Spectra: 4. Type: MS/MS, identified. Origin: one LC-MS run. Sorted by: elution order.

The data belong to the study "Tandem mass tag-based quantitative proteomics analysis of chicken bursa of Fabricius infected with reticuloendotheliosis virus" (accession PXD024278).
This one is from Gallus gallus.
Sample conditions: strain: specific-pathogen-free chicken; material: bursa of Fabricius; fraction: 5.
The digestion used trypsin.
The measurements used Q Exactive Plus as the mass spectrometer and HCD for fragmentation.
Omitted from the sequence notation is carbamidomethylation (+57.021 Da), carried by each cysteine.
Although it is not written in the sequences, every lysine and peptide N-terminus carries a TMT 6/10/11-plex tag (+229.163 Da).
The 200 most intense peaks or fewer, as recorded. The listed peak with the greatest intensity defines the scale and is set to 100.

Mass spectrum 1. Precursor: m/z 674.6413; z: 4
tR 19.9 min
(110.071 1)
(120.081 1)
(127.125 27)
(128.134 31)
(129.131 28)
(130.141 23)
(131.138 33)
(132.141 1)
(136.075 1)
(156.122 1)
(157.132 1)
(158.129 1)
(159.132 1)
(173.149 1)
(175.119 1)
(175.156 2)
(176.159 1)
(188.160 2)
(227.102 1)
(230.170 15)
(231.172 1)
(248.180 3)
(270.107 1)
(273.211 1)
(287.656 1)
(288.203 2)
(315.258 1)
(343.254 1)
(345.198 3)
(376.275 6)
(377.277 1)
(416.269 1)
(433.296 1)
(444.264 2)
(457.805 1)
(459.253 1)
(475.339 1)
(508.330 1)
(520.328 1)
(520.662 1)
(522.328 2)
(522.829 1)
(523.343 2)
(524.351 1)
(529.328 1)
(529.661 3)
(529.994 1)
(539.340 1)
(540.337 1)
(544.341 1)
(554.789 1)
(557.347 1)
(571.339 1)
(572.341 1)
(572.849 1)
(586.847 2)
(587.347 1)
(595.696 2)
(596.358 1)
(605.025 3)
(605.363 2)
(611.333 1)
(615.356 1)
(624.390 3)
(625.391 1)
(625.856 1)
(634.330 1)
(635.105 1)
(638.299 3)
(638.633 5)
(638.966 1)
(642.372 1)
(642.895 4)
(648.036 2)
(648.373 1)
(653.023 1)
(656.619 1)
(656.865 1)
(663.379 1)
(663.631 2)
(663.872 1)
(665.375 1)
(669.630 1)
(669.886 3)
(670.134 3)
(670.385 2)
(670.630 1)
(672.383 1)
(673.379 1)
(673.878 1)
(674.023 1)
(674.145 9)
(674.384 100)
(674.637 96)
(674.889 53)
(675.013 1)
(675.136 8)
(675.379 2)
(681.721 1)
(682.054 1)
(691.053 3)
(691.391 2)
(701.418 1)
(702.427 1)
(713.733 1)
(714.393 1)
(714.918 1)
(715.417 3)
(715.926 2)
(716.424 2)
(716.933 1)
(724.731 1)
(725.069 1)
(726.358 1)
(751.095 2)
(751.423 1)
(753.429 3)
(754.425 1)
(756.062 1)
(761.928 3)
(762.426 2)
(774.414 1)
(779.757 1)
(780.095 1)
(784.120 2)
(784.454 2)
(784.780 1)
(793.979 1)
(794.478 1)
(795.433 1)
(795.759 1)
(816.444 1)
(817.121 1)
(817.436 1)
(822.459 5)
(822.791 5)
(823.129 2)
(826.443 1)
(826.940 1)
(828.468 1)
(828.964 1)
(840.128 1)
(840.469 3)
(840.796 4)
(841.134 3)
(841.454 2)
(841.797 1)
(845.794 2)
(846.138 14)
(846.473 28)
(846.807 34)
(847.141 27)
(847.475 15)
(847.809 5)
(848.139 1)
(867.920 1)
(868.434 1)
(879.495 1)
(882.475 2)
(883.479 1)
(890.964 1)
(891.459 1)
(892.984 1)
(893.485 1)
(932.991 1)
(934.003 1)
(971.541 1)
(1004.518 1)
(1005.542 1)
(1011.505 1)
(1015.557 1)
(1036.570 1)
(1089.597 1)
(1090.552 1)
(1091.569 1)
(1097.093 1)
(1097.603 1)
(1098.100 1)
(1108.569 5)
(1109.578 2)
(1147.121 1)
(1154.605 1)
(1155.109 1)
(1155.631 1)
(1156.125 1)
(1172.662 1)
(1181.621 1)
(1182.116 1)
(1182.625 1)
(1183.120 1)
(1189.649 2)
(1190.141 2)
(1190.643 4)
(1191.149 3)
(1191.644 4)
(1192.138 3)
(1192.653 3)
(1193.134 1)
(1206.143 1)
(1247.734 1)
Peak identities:
674.384,precursor^4
674.637,precursor^4 13C
674.889,precursor^4 13C2
131.138,tag reporter
128.134,tag reporter
129.131,tag reporter
127.125,tag reporter
130.141,tag reporter
230.170,cleaved tag
675.136,precursor^4 13C3
376.275,y1
1108.569,y7
345.198,b1
669.886,precursor-18^4
624.390,y3
529.661,b8^3
605.025,b10^3
670.134,precursor-17^4
691.053,b12^3
761.928,y9^2
753.429,y4
882.475,y5
648.036,b11^3
691.391,b12^3 13C
751.095,y13^3
523.343,y2
784.454,y14^3 13C
605.363,b10^3 13C
1109.578,y7 13C
586.847,b6^2
444.264,b2
670.385,precursor-17^4 13C
522.328,b5^2
784.120,y14^3
762.426,y9^2 13C
648.373,b11^3 13C
724.731,b13^3
529.994,b8^3 13C
751.423,y13^3 13C
890.964,y11^2
231.172,cleaved tag 13C
826.443,y10^2
793.979,b8^2
132.141,tag reporter 13C
826.940,y10^2 13C
377.277,y1 13C
817.436,y10-18^2
587.347,b6^2 13C
725.069,b13^3 13C
883.479,y5 13C
120.081,imm(F)
554.789,y7^2
557.347,b3
539.340,b3-18
794.478,b8^2 13C
416.269,a2
522.829,b5^2 13C
615.356,b7^2
457.805,b4^2
891.459,y11^2 13C
625.391,y3 13C
670.630,precursor-17^4 13C2
1090.552,y7-18
524.351,y2 13C
Putative peptide: DVLKEEGKPEEETFK at M+1
Confidence in the match: very strong, 99%
PTMs: only the fixed ones
Cleavages seen: 13 of 14
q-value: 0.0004
Protein match: Remodeling and spacing factor 1 (RSF1, A0A8V0XDX9)
Taxon: Gallus gallus

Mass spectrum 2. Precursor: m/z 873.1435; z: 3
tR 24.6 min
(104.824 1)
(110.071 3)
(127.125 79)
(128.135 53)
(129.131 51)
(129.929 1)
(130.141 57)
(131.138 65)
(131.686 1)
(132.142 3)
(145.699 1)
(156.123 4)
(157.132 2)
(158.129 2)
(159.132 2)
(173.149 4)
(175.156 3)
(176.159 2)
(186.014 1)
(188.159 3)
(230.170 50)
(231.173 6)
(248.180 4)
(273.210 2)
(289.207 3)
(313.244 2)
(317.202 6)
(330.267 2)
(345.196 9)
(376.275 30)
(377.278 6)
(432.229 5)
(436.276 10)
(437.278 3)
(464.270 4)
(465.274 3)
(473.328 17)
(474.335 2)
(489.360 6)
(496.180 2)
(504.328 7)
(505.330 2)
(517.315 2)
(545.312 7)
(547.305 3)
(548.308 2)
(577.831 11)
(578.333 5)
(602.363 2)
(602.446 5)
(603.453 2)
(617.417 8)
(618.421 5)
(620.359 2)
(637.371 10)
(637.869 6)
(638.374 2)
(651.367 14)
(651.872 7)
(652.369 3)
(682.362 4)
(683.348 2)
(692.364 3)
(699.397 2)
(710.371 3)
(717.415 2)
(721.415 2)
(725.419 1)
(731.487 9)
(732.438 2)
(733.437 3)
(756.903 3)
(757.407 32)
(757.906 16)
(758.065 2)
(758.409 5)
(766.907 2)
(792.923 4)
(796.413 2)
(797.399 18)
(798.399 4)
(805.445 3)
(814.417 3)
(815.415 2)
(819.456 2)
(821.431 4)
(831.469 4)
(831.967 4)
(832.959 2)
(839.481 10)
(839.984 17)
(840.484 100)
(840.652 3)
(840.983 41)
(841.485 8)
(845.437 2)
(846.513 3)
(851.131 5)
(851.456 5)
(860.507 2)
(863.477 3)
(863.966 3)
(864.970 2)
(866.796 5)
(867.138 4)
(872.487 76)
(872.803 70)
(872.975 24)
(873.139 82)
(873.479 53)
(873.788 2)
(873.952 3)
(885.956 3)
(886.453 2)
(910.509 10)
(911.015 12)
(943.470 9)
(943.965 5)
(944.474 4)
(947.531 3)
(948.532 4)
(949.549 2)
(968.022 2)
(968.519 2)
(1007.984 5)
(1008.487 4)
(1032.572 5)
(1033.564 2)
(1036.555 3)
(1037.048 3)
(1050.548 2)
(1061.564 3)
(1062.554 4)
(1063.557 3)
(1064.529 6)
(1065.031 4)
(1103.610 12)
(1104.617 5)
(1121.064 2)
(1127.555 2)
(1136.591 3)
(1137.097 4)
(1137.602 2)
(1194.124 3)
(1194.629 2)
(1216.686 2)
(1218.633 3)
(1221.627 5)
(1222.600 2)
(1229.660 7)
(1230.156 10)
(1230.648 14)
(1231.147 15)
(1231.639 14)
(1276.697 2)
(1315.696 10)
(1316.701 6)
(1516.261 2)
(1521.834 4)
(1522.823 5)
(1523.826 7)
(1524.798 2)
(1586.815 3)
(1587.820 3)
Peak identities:
873.139,precursor^3 13C
127.125,tag reporter
872.803,precursor^3
131.138,tag reporter
130.141,tag reporter
873.479,precursor^3 13C2
128.135,tag reporter
129.131,tag reporter
230.170,cleaved tag
757.407,b9^2
376.275,y1
797.399,b5
757.906,b9^2 13C
651.367,b7^2
911.015,y12^2 13C
1103.610,y8
577.831,b6^2
1315.696,y10
910.509,y12^2
345.196,b1
731.487,y4
943.470,b13^2
651.872,b7^2 13C
545.312,b3
1316.701,y10 13C
1064.529,b15^2
489.360,y2
317.202,a1
377.278,y1 13C
231.173,cleaved tag 13C
1007.984,b14^2
432.229,b2
866.796,precursor-18^3
943.965,b13^2 13C
1032.572,y7
758.409,b9^2 13C2
578.333,b6^2 13C
602.446,y3
1104.617,y8 13C
1008.487,b14^2 13C
792.923,b10^2
944.474,b13^2 13C2
798.399,b5 13C
682.362,b4
821.431,b11^2
1065.031,b15^2 13C
132.142,tag reporter 13C
652.369,b7^2 13C2
846.513,y5
1218.633,y9
110.071,imm(H)
1036.555,y14^2
885.956,b12^2
1037.048,y14^2 13C
968.022,y13^2
886.453,b12^2 13C
717.415,internal DKFP
517.315,a3
1121.064,b16^2
968.519,y13^2 13C
603.453,y3 13C
620.359,internal DKF
Putative peptide: DSLHDKFPDAGEDELLK at M+1
Confidence in the match: very strong, 99%
PTMs: only the fixed ones
Cleavages seen: 16 of 16
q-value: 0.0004
Protein match: IQ motif containing GTPase activating protein 3 (IQGAP1, A0A8V0WZC4)
Taxon: Gallus gallus

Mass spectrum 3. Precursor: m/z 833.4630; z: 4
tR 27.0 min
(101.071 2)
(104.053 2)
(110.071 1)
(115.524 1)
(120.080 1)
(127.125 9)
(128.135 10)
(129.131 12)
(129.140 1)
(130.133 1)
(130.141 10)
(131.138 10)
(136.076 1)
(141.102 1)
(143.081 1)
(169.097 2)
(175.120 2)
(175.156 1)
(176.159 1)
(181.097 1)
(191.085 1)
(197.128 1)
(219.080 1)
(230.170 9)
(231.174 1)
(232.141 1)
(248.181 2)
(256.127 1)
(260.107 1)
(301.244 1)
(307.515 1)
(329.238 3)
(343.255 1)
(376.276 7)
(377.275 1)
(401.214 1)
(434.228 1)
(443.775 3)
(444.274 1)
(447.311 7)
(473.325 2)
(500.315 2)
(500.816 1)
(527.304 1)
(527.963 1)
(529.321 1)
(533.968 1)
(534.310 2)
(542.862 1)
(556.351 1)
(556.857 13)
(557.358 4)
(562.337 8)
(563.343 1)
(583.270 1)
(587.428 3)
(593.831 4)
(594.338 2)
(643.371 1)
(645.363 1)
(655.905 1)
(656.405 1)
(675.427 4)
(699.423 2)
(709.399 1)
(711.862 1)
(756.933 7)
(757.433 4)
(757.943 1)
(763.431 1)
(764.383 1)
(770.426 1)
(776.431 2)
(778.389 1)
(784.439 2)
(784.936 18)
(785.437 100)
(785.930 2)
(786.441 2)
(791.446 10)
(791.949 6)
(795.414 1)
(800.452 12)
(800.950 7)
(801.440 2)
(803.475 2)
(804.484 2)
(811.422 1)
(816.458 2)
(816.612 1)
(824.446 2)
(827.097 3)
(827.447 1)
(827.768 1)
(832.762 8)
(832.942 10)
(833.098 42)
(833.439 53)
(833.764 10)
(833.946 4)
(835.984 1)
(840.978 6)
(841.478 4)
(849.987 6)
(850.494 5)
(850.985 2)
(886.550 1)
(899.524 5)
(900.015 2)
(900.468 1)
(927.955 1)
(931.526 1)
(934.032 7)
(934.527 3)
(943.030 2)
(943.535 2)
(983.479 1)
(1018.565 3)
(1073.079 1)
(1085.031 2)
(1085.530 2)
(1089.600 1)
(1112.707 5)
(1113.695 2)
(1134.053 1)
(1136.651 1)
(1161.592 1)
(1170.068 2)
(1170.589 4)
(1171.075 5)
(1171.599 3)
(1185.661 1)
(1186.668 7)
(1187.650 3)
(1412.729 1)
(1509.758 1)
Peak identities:
556.857,b6^2
129.131,tag reporter
800.452,b11^2
131.138,tag reporter
791.446,b11-18^2
130.141,tag reporter
128.135,tag reporter
127.125,tag reporter
230.170,cleaved tag
562.337,y3
1186.668,y9
376.276,y1
447.311,y2
800.950,b11^2 13C
756.933,b10^2
934.032,b14-18^2
849.987,b12^2
840.978,b12-18^2
791.949,b11-18^2 13C
1112.707,b6
850.494,b12^2 13C
899.524,b13^2
557.358,b6^2 13C
841.478,b12-18^2 13C
593.831,y9^2
757.433,b10^2 13C
675.427,y4
587.428,b1
443.775,b4^2
934.527,b14-18^2 13C
1018.565,y7
804.484,y5 13C
104.053,imm(M)
943.030,b14^2
943.535,b14^2 13C
803.475,y5
500.315,b5^2
699.423,b9^2
594.338,y9^2 13C
101.071,imm(Q)
655.905,b8^2
563.343,y3 13C
931.526,y6
1089.600,y8
500.816,b5^2 13C
256.127,internal PAS
656.405,b8^2 13C
900.468,y15-18^2
444.274,b4^2 13C
377.275,y1 13C
886.550,b4
130.133,tag reporter
129.140,tag reporter
231.174,cleaved tag 13C
Putative peptide: KPSDLLPTSDSVVSMQPASQQIDAK at M+1
Confidence in the match: very strong, 99%
PTMs: only the fixed ones
Cleavages seen: 20 of 24
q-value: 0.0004
Protein match: Myosin IXB (MYO9B, A0A8V1AFP8)
Taxon: Gallus gallus

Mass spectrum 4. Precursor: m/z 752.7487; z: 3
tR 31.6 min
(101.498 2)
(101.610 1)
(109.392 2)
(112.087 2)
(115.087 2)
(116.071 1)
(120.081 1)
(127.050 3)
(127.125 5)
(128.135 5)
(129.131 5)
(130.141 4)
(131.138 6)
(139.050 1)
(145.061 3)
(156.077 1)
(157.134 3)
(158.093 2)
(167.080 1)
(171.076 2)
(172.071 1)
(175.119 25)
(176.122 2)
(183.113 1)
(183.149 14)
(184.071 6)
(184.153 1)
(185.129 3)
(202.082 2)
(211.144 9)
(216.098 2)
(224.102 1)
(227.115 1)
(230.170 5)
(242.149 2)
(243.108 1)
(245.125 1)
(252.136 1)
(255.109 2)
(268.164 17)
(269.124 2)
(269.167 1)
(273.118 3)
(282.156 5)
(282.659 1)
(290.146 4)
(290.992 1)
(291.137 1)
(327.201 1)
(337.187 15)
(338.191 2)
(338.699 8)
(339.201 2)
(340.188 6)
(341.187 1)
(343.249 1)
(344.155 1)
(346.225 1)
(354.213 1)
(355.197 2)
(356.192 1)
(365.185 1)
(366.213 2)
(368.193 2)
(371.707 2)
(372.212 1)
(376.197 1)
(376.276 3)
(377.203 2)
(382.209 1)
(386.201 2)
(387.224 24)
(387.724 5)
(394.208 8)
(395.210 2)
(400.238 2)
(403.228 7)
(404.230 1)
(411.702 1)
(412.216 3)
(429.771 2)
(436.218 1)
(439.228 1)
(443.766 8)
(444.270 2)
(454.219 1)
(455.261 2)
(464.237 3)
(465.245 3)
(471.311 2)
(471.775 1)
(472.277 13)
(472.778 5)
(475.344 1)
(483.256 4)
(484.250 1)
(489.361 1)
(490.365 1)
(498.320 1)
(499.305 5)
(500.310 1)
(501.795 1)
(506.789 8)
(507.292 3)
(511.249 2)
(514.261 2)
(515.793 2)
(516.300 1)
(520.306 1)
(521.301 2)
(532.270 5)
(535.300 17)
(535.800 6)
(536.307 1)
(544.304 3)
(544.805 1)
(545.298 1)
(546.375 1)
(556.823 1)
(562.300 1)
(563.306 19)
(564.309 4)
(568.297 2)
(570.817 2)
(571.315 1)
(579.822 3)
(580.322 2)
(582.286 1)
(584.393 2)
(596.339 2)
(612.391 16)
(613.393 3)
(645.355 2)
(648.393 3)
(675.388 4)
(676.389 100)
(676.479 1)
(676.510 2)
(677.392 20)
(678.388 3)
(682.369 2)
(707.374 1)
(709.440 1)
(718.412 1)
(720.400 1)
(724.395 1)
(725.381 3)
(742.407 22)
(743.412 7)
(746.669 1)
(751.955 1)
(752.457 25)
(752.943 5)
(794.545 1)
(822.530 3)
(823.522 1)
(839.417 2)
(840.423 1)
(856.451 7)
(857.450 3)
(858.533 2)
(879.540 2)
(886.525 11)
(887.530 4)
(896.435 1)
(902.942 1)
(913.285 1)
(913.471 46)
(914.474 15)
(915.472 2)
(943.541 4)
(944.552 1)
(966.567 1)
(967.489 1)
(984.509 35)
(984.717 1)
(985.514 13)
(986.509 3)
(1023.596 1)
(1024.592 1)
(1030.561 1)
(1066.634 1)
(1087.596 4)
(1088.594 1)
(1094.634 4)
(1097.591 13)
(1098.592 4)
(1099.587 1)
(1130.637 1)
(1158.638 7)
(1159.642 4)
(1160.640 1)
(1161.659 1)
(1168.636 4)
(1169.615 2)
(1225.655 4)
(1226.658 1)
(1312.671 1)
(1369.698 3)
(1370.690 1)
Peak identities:
676.389,b4
913.471,y8
984.509,y9
175.119,y1
742.407,y6
677.392,b4 13C
563.306,b3
268.164,internal PLG
612.391,b4-64
914.474,y8 13C
183.149,internal LP-28
1097.591,y10
985.514,y9 13C
886.525,b6
211.144,internal LP
856.451,y7
1158.638,b10
743.412,y6 13C
403.228,y3
340.188,internal PLE
184.071,internal GSG-18
131.138,tag reporter
499.305,b3-64
128.135,tag reporter
230.170,cleaved tag
129.131,tag reporter
127.125,tag reporter
532.270,y4
290.146,y2
130.141,tag reporter
1098.592,y10 13C
1087.596,b9
943.541,b7
564.309,b3 13C
1094.634,b10-64
887.530,b6 13C
1168.636,y11
1159.642,b10 13C
483.256,internal PLGSGA
1225.655,y12
273.118,y2-17
1369.698,y14
822.530,b6-64
157.134,internal AL-28
613.393,b4-64 13C
464.237,b2
185.129,internal AL
725.381,y6-17
145.061,internal GS
857.450,y7 13C
127.050,internal GS-18
648.393,a4
986.509,y9 13C2
412.216,internal PLGSG
202.082,internal GSG
858.533,a6
355.197,internal PLGS
371.707,y6^2
400.238,b2-64
242.149,internal GAL
568.297,internal PLEID
645.355,y5
158.093,y1-17
216.098,internal SGA
176.122,y1 13C
839.417,y7-17
386.201,y3-17
269.124,internal GNP
915.472,y8 13C2
112.087,imm(R-17)
377.203,b1
514.261,y4-18
269.167,internal PLG 13C
1160.640,b10 13C2
1370.690,y14 13C
1226.658,y12 13C
1023.596,b9-64
341.187,internal PLE 13C
840.423,y7-17 13C
944.552,b7 13C
896.435,y8-17
545.298,b3-18
243.108,internal AGN
724.395,y6-18
1312.671,y13
372.212,y6^2 13C
967.489,y9-17
1088.594,b9 13C
709.440,b5-64
184.153,internal LP-28 13C
1099.587,y10 13C2
500.310,b3-64 13C
1130.637,a10
172.071,internal GN
382.209,internal GNPL
1024.592,b9-64 13C
484.250,y9-17^2
404.230,y3 13C
356.192,internal LAGN
Putative peptide: M[Oxidation]SVLPLGSGALAGNPLEIDR at M+1
Confidence in the match: very strong, 99%
PTMs: oxidation on M1
Cleavages seen: 18 of 19
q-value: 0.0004